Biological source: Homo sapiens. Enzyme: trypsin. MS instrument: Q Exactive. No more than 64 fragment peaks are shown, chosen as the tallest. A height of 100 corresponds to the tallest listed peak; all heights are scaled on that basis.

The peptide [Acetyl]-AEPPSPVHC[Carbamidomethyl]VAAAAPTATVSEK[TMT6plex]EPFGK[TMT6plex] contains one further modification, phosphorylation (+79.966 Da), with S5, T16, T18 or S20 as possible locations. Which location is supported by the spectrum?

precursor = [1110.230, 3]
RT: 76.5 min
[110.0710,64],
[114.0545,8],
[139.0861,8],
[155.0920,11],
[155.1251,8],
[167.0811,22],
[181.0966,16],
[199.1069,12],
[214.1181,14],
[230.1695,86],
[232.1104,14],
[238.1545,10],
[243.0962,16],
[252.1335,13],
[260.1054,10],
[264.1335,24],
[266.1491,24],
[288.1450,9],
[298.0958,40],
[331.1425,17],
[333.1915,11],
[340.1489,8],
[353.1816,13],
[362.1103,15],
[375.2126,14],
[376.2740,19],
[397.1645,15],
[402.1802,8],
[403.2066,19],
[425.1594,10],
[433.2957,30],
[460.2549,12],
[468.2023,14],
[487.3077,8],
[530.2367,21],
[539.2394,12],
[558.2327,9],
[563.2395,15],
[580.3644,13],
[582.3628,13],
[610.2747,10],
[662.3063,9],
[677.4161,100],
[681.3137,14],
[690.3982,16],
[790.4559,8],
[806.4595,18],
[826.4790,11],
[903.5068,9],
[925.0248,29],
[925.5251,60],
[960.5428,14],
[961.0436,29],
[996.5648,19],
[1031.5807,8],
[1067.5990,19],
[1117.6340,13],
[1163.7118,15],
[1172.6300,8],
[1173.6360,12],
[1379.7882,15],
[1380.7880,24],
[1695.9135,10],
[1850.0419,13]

The modified site is S5, giving [Acetyl]-AEPPS[Phospho]PVHC[Carbamidomethyl]VAAAAPTATVSEK[TMT6plex]EPFGK[TMT6plex]. S5 accounts for y13 2+ at 925.0248, y14 2+ at 960.5428 and y16 2+ at 1031.5807, which T16 cannot do. It is S5, and not T18, that fits y13 2+ at 925.0248, y14 2+ at 960.5428 and y16 2+ at 1031.5807. A fit to y8 2+ at 690.3982, y13 2+ at 925.0248 and y8 at 1379.7882 is obtained with S5 and not with S20.

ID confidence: high, 99%
Peaks accounted for: 110.07 (imm. H), 114.05 (b1), 214.12 (AAA internal), 230.17 (whole tag), 243.10 (b2), 331.14 (C[Carbamidomethyl]VA internal), 340.15 (b3), 362.11 (PPS[Phospho] internal), 376.27 (y1), 397.16 (VHC[Carbamidomethyl] internal), 402.18 (C[Carbamidomethyl]VAA internal), 433.30 (y2), 468.20 (HC[Carbamidomethyl]VA internal), 558.23 (PPS[Phospho]PV internal), 580.36 (y3), 582.36 (y6 2+), 677.42 (y4), 690.40 (y8 2+), 790.46 (y10 2+), 806.46 (y5), 925.02 (y13 2+), 925.53 (y13 2+ 13C), 960.54 (y14 2+), 961.04 (y14 2+ 13C), 1031.58 (y16 2+), 1163.71 (y6), 1379.79 (y8), 1380.79 (y8 13C)